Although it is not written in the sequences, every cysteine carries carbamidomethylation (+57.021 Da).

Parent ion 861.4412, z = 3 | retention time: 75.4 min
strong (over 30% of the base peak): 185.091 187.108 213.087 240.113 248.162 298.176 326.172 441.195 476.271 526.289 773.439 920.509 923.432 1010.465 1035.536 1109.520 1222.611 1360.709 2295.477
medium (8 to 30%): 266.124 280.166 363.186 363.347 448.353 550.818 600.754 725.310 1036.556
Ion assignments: 248.162 [y2 +TK], 363.186 [y3 +D], 476.271 [y4 +I], 773.439 [y7 +PSI], 920.509 [y8 +F], 1035.536 [y9 +D], 1360.709 [y12 +PDI], 187.108 [b2 +VS], 1010.465 [b10], 1109.520 [b11 +V], 1222.611 [b12 +L], 185.091 [int PS], 213.087 [int PD], 266.124 [int QH], 280.166 [int PSI-H2O], 298.176 [int PSI], 326.172 [int LPD], 441.195 [int PDID], 526.289 [int PSIID]
First choice: VSGQSTQHQGVLPDIDFPSIIDTK, probable, 90%
Modified residues: none; Precursor error: -0.2 ppm; Backbone bonds with an ion: 10 of 23; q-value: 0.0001; Observed mass: 2581.302 Da; Residues whose order the peaks leave open: V1-S2, G3-G10, P13-I15, P18-I20, T23-K24

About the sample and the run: The proteins were cleaved with trypsin. Note that the data were acquired on Q Exactive with HCD fragmentation.